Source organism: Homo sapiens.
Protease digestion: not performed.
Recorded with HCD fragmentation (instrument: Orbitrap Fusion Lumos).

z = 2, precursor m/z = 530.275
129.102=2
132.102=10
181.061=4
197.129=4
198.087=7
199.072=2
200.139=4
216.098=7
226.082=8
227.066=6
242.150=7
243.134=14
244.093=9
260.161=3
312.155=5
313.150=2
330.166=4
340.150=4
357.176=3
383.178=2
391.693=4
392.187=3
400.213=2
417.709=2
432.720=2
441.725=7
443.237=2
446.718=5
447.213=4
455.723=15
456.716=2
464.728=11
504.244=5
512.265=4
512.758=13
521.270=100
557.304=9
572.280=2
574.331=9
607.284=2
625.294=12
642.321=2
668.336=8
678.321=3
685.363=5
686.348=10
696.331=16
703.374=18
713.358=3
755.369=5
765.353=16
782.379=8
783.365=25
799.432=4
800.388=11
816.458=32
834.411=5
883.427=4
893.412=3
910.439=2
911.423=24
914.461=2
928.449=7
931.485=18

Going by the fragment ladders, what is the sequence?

The precursor at m/z 530.275 with charge 2+ has a neutral mass of 1058.535 Da.

y series from the C-terminal end, starting value H2O + H+ (19.018):
y1 132.102: +113.084 = L/I
y2 260.161: +128.059 = Q
y ion 574.331: +314.170 = possibly K + W (order not shown)
y ion 703.374: +129.043 = E
y ion 816.458: +113.084 = L/I
y ion 931.485: +115.027 = D
Step from the final y ion to the whole peptide (MH+): 128.06 = Q

b series, N-terminal residue first, counted from a proton (1.007):
b2 244.093: +243.086 = possibly D + Q, or E + N, or G + W (order not shown)
b3 357.176: +113.083 = L/I
b5 642.321: +285.145 = possibly E + R, or V + W (order not shown)
b6 713.358: +71.037 = A
b7 800.388: +87.030 = S
b8 928.449: +128.061 = Q
The last b ion falls 113.08 short of MH+ minus water, which corresponds to L/I

b 642.321 plus y 574.331 differs from the neutral mass plus two protons by 156.10 = R

Spectrum assigned to QDLERASQL (calc. 1058.536 Da). The mass differences alone cannot distinguish L from I.

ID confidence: 0.99
Fragment assignments: 132.102 (y1+) | 216.098 (a2+) | 226.082 (b2-H2O+) | 227.066 (b2-NH3+) | 242.150 (y2-H2O+) | 243.134 (y2-NH3+) | 244.093 (b2+) | 260.161 (y2+) | 313.150 (b5-NH3++) | 330.166 (y3-NH3+) | 340.150 (b3-NH3+) | 357.176 (b3+) | 391.693 (b7-H2O++) | 392.187 (b7-NH3++) | 443.237 (internal RASQ) | 455.723 (b8-H2O++) | 464.728 (b8++) | 521.270 (precursor-H2O++) | 557.304 (y5-NH3+) | 574.331 (y5+) | 625.294 (b5-NH3+) | 642.321 (b5+) | 685.363 (y6-H2O+) | 686.348 (y6-NH3+) | 696.331 (b6-NH3+) | 703.374 (y6+) | 713.358 (b6+) | 782.379 (b7-H2O+) | 783.365 (b7-NH3+) | 799.432 (y7-NH3+) | 800.388 (b7+) | 816.458 (y7+) | 910.439 (b8-H2O+) | 911.423 (b8-NH3+) | 914.461 (y8-NH3+) | 928.449 (b8+) | 931.485 (y8+)